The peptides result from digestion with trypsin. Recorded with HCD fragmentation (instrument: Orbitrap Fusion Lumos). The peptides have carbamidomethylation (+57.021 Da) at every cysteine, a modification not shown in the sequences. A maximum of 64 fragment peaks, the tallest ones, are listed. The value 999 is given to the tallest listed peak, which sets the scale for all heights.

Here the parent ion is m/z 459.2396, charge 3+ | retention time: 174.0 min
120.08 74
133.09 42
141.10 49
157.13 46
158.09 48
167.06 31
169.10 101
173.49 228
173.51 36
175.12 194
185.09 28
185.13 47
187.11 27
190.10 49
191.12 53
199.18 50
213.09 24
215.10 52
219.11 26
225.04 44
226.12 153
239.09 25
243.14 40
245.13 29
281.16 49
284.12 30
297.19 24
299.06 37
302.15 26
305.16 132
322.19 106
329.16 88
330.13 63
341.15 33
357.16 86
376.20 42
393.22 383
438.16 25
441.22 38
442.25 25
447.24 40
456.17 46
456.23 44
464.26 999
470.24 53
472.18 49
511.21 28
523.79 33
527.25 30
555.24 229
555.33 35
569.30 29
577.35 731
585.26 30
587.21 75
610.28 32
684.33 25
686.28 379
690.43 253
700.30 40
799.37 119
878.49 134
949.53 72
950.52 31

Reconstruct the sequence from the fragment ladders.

The 3+ precursor ion, m/z 459.2396, has neutral mass 1374.697 Da.

y ladder as read from the C-terminus, with water plus a proton (19.018) as the base:
y1 175.12: +156.10 = R
y2 322.19: +147.07 = F
y3 393.22: +71.03 = A
y4 464.26: +71.04 = A
y5 577.35: +113.09 = L/I
y6 690.43: +113.08 = L/I
y8 878.49: +188.06 = a mass that would fit G + M, or S + T
y9 949.53: +71.04 = A
Delta mass, final y ion to intact peptide (MH+): 426.17 = a gap of unknown composition

b fragments, read from the N-terminus, starting with one proton (1.007):
b2 215.10: +214.09 = a mass that would fit D + V
b3 330.13: +115.03 = D
b? 555.24: +225.11 = a mass that would fit P + Q
b? 686.28: +131.04 = M
b? 799.37: +113.09 = L/I

Given the precursor mass, the b ion at 330.13 and the y ion at 949.53 break bonds that are 97.05 apart: P
Given the precursor mass, the b ion at 555.24 and the y ion at 878.49 break bonds that are 57.02 apart: G

Sequence with mass gaps: <214.09>DPAGMLLAAFR. Each L may be isoleucine.

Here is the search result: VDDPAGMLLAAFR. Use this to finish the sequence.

VD weighs 214.095, for the gap of 214.09.
Calculated mass 1374.697 Da; observed 1374.697 Da.

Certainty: firm, 99%
Fragment ions: y4 (464.26) | y5 (577.35) | y3 (393.22) | b7 (686.28) | y6 (690.43) | b6 (555.24) | y1 (175.12) | int PAG (226.12) | y8 (878.49) | y2-NH3 (305.16) | b8 (799.37) | y2 (322.19) | int PA (169.10) | int PAGM (357.16) | imm F (120.08) | y9 (949.53) | b3 (330.13) | int PAGML (470.24) | int AF-CO (191.12) | b2 (215.10) | int PA-CO (141.10) | y1-NH3 (158.09) | int LA (185.13) | int LA-CO (157.13) | y3-NH3 (376.20) | y4-NH3 (447.24) | y10^2 (523.79) | a6 (527.25) | int DPA (284.12) | int ML (245.13) | int DP-CO (185.09) | a2 (187.11) | int GML (302.15) | int AF (219.11) | int DP (213.09)